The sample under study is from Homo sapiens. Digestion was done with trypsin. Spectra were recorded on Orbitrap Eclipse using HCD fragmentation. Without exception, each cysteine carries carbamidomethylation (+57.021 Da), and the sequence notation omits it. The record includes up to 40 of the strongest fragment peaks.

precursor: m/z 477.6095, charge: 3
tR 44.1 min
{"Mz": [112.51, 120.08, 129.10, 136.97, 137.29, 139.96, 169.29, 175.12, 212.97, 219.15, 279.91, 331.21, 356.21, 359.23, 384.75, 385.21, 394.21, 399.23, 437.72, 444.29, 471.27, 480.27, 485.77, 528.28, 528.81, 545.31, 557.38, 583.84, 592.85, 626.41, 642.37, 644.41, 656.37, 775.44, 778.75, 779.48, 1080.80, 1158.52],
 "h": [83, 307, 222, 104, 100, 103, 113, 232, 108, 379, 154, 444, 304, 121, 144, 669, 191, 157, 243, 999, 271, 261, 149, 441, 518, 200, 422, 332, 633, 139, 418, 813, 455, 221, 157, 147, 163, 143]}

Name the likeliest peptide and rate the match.
[Acetyl]-SRIEKMSILGVR (confidence 99%)

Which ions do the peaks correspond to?
y1+ (175.12), y3+ (331.21), y4+ (444.29), y5+ (557.38), y6+ (644.41), y7+ (775.44), b3+ (399.23), b4+ (528.28), b5+ (656.37), b6++ (394.21), b7++ (437.72), y11-H2O++ (642.37), b6-H2O++ (385.21)

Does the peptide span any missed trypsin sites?
The peptide has 2, after R2 and K5.